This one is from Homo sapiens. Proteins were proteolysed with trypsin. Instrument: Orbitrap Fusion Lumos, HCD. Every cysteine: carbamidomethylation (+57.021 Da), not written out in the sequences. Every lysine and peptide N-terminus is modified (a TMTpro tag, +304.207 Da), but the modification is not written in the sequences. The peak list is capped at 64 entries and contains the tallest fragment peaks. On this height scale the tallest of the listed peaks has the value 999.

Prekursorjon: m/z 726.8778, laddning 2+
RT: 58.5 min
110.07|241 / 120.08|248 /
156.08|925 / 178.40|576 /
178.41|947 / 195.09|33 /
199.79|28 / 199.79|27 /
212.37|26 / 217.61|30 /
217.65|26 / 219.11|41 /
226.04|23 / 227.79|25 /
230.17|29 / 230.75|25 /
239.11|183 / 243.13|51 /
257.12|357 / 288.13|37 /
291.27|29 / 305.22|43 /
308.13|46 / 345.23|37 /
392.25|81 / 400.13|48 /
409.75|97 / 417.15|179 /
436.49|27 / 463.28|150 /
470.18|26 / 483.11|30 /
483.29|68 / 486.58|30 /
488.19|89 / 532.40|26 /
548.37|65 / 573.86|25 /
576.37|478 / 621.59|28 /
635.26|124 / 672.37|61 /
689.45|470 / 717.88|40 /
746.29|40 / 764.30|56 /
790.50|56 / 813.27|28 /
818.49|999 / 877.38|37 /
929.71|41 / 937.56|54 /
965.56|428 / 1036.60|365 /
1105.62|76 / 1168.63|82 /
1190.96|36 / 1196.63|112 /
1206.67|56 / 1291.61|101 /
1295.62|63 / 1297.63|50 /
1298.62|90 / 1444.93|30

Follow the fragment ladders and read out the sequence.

The precursor is at m/z 726.8778, its charge is 2+, and its neutral mass is 1451.741 Da.

y ladder, starting at 19.018 for water plus a proton, read from the C-terminus:
y1 156.08: +137.06 = H
y2 257.12: +101.04 = T
y3 417.15: +160.03 = C(+57.02)
y4 488.19: +71.04 = A
y5 635.26: +147.07 = F
y6 764.30: +129.04 = E
y7 877.38: +113.08 = L/I
The last y ion falls 575.37 short of MH+, which corresponds to an unassigned stretch

b series, read from the N-terminus, beginning at a proton (1.007):
b1 392.25: +391.24 = S with the terminal +304.21
b2 463.28: +71.03 = A
b3 576.37: +113.09 = L/I
b4 689.45: +113.08 = L/I
b5 818.49: +129.04 = E
b6 965.56: +147.07 = F
b7 1036.60: +71.04 = A
b8 1196.63: +160.03 = C(+57.02)
Remainder from the last b ion to MH+ minus water: 238.11 = a gap that may be H + T (this step gives no order)

The matching peptide is SALLEFACTH; 1451.740 Da is its calculated mass. These steps cannot tell L from I.

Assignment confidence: 99%
Peak identities: 156.08 is y1 +H, 257.12 is y2 +T, 417.15 is y3 +C, 488.19 is y4 +A, 635.26 is y5 +F, 764.30 is y6 +E, 877.38 is y7 +L, 392.25 is b1 +S, 463.28 is b2 +A, 576.37 is b3 +L, 689.45 is b4 +L, 818.49 is b5 +E, 965.56 is b6 +F, 1036.60 is b7 +A, 1196.63 is b8 +C, 239.11 is y2-H2O, 470.18 is y4-H2O, 746.29 is y6-H2O, 548.37 is a3, 790.50 is a5, 937.56 is a6, 1168.63 is a8, 717.88 is p-H2O++, 219.11 is int. FA, 243.13 is int. LE, 110.07 is imm H, 120.08 is imm F, 305.22 is whole tag